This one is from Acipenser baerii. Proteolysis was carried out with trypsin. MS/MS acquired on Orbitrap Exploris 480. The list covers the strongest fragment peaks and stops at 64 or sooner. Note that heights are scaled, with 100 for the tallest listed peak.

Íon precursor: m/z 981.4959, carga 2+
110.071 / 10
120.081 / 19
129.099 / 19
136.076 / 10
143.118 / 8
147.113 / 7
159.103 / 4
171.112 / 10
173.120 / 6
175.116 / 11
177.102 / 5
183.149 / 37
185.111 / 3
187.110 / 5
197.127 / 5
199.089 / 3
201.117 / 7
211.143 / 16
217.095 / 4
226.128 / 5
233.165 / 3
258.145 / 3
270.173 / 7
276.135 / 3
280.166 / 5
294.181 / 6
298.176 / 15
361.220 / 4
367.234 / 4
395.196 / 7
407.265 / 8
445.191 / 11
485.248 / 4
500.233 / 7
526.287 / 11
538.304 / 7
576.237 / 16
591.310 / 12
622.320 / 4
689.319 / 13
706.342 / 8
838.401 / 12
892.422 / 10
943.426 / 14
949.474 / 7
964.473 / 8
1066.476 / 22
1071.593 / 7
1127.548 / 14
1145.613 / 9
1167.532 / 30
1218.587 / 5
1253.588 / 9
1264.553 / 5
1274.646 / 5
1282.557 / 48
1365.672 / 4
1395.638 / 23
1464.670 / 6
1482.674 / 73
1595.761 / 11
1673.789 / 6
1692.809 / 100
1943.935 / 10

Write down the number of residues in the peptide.
18 residues in total.

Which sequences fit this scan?
- GLVPISLDTSSWDTESVR: 0.99

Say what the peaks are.
143.12  a2
171.11  b2
175.12  y1
183.15  int(PI-CO)
187.11  int(SV)
197.13  int(VP)
211.14  int(PI)
280.17  int(PIS-H2O)
298.18  int(PIS)
361.22  y3
367.23  b4
526.29  int(PISLD)
591.31  y5
689.32  y6-NH3
706.34  y6
838.40  y15-NH3^2
892.42  y7
1066.48  y9
1167.53  y10
1264.55  y11-H2O
1282.56  y11
1395.64  y12
1464.67  y13-H2O
1482.67  y13
1595.76  y14
1692.81  y15

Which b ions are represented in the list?
b2 and b4.

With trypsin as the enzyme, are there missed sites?
Missed cleavages: none.

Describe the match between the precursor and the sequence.
theoretical_mz=981.4944; error=+1.6 ppm.